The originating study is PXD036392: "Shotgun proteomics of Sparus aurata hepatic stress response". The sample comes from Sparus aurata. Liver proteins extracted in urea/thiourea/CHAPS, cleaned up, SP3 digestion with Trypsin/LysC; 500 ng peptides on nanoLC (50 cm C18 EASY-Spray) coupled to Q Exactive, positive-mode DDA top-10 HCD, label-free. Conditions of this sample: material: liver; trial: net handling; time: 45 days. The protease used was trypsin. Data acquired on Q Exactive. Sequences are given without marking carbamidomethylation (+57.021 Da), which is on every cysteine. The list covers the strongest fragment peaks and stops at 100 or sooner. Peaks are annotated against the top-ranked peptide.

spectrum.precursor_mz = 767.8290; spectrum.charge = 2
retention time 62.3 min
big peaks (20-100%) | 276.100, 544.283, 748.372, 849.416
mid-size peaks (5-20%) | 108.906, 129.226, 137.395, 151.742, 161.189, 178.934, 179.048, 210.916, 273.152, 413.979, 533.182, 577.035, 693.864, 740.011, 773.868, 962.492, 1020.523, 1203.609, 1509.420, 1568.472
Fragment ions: 179.048 is y1, 276.100 is y2, 533.182 is y4
Ranking:
- GLTVEQDASTPCPC (prob. 60%)
Observed mass: 1533.643 Da